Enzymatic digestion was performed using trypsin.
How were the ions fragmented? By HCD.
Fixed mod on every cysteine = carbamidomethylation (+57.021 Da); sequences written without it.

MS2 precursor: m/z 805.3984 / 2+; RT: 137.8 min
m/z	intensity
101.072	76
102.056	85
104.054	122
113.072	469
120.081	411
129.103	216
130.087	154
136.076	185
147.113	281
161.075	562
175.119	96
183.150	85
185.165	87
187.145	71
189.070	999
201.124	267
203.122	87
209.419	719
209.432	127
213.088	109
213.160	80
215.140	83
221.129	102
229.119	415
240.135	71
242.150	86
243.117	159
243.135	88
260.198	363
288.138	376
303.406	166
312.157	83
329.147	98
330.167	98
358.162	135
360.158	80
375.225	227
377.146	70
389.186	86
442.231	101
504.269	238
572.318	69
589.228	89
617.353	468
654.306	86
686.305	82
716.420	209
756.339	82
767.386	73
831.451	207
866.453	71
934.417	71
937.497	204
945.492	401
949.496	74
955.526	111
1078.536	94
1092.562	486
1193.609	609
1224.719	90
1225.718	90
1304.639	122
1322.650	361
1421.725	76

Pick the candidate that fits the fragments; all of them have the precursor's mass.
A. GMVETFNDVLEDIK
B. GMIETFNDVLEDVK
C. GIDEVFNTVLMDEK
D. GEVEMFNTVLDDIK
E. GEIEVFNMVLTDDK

A. How many b and y ions match? 14 for A, 4 for B, 1 for C, 3 for D and 1 for E.

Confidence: 0.99
Peaks accounted for:
b2	189.070
y10	1193.609
a2	161.075
y9	1092.562
y5	617.353
internal VE	229.119
F immonium	120.081
y8	945.492
b3	288.138
y2	260.198
y11	1322.650
y1	147.113
internal VE-CO	201.124
y4	504.269
y3	375.225
y1-H2O	129.103
y6	716.420
y7	831.451
y1-NH3	130.087
internal LED	358.162
M immonium	104.054
y11-H2O	1304.639
internal NDVL	442.231
internal NDV	329.147
internal VET	330.167
internal LE	243.135
internal VL-CO	185.165
E immonium	102.056
internal VET-H2O	312.157
internal LE-CO	215.140
internal VL	213.160
internal MVE	360.158
y12	1421.725
internal FND	377.146